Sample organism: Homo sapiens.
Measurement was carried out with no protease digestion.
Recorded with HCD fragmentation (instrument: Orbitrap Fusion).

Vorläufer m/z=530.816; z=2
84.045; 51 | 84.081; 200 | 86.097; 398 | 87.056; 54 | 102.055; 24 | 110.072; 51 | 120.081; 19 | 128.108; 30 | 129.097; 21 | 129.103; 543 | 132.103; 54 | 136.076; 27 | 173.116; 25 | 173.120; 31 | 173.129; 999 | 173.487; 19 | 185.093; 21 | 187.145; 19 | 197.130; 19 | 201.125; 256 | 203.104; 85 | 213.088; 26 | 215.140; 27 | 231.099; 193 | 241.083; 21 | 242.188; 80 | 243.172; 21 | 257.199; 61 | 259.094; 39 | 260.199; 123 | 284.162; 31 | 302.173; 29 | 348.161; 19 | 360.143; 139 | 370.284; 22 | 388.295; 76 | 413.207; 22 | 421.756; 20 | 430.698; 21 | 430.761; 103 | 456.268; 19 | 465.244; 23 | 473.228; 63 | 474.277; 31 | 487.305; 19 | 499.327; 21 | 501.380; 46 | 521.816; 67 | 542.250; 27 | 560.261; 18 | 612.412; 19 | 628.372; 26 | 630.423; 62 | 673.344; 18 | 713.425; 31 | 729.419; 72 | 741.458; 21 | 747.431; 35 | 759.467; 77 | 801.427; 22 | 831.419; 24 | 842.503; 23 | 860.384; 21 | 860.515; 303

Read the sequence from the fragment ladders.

At charge 2+, a precursor m/z of 530.816 gives a neutral mass of 1059.617 Da.

y series read C-terminus first; origin at water plus a proton (19.018):
y1 132.103: +113.085 = L/I
y2 260.199: +128.096 = K
y3 388.295: +128.096 = K
y4 501.380: +113.085 = L/I
y5 630.423: +129.043 = E
y6 759.467: +129.044 = E
y7 860.515: +101.048 = T
What is left from the last y ion to MH+: 200.11 = a gap that fits L/I + S, or T + V (order open)

With a proton (1.007) as the starting point, the b ladder from the N-terminus reads:
b2 201.125: +200.118 = a gap that fits L/I + S, or T + V (order open)
b3 302.173: +101.048 = T
b5 560.261: +258.088 = tentatively E + E
b6 673.344: +113.083 = L/I
From the last b ion to the whole peptide (MH+, less water): 369.27 = a stretch of undetermined residues

Putting the steps together: [200.118]TEELKKL. This is not a full sequence. L = Leu or Ile.

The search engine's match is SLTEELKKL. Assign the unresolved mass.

200.118 Da is SL, whose residues add up to 200.116.
Total: 1059.618 Da calculated, 1059.617 Da from the precursor.

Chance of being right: 99%
Interpreted peaks: y1+ at 132.103; y2+ at 260.199; y3+ at 388.295; y4+ at 501.380; y5+ at 630.423; y6+ at 759.467; y7+ at 860.515; y7++ at 430.761; y8++ at 487.305; b2+ at 201.125; b3+ at 302.173; b5+ at 560.261; b6+ at 673.344; y2-H2O+ at 242.188; y2-NH3+ at 243.172; y3-H2O+ at 370.284; y5-H2O+ at 612.412; y6-H2O+ at 741.458; y7-H2O+ at 842.503; y7-H2O++ at 421.756; b3-H2O+ at 284.162; b4-H2O+ at 413.207; b5-H2O+ at 542.250; b8-H2O++ at 456.268; a2+ at 173.129; parent-H2O++ at 521.816; int LT-CO at 187.145; int LT-H2O at 197.130; int TE-CO at 203.104; int TE-H2O at 213.088; int LT at 215.140; int TE at 231.099; int EE-H2O at 241.083; int KK at 257.199; int EE at 259.094; int TEE at 360.143; int LTEE at 473.228; int ELKK at 499.327; Imm-E-H2O at 84.045; Imm-K-NH3 at 84.081; Imm-L/I at 86.097; Imm-E at 102.055